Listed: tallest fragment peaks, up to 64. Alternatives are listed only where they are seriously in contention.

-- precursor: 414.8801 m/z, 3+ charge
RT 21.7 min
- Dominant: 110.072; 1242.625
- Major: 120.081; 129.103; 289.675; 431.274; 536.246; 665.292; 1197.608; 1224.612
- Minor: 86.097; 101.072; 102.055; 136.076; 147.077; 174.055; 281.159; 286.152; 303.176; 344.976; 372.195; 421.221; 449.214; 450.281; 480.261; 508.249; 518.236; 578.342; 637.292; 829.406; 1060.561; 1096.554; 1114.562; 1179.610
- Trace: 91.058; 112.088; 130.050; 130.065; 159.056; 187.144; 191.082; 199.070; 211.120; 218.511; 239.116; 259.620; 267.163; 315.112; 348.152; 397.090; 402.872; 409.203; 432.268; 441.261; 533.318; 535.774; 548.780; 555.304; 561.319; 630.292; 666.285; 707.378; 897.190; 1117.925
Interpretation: REYSEFKRQ
Conf.: 99%
Calculated mass: 1241.6153 Da
Precursor mass error: +2.6 ppm
Explained intensity: 55%
Protein match: Beclin-1 (BECN1, Q14457)
Location: 231-239
Protein's organism: Homo sapiens
Observed mass: 1241.618 Da
Fragment annotation:
ion	m/z
immonium Q	101.072
immonium E	102.055
immonium R-NH3	112.088
immonium F	120.081
y1-NH3	130.050
immonium Y	136.076
y1	147.077
b4-H2O²⁺	259.620
y4-NH3²⁺	281.159
b2	286.152
y4²⁺	289.675
y2	303.176
prec-NH3³⁺	409.203
a3	421.221
y3	431.274
b3	449.214
a4	508.249
b4-H2O	518.236
b4	536.246
b8²⁺	548.780
y4-NH3	561.319
y4	578.342
a5	637.292
b5	665.292
y5	707.378
b8	1096.554
prec	1242.625

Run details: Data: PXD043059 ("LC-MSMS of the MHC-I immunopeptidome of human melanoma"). The sample was prepared from Homo sapiens. The peptides went into the measurement without being digested by a protease. Data acquired on orbitrap.